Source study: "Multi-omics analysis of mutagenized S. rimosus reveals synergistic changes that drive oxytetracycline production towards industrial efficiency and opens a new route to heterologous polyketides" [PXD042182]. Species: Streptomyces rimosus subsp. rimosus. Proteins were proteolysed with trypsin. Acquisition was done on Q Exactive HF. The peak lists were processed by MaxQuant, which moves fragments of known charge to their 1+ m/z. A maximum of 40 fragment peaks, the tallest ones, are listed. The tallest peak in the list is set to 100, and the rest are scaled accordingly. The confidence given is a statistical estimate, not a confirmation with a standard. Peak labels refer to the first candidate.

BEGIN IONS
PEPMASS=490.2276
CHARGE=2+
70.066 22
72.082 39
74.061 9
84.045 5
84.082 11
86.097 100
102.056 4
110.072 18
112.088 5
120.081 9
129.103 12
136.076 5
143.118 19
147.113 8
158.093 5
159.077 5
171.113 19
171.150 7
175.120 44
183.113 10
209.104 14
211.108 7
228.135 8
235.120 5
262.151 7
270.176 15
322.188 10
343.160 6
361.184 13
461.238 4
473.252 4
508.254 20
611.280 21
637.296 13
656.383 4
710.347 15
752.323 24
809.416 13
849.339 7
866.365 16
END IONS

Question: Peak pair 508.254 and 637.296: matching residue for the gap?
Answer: Peak-to-peak difference 129.042; matches glutamate (E), residue mass 129.043.

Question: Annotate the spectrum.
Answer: {"immonium L/I": 86.097, "y1": 175.120, "y6": 752.323, "y4": 508.254, "y7": 866.365, "y3": 361.184, "y5": 637.296, "immonium F": 120.081, "b2": 228.135, "y7-NH3": 849.339, "b2-NH3": 211.108, "b3": 343.160, "y1-NH3": 158.093, "immonium R-NH3": 112.088, "immonium E-H2O": 84.045, "immonium E": 102.056}

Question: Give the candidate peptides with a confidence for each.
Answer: LNDEFADR, secure

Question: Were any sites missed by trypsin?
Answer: Zero missed sites.

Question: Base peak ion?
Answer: The peak at m/z 86.097 is assigned to immonium L/I, which represents the immonium ion of leucine or isoleucine.

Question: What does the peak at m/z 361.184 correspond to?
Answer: The identity of the m/z 361.184 peak is y3: the last 3 residues (ADR), charge 1+.

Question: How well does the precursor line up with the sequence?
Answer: Theory gives m/z 490.2276; the error is then 0.0 ppm.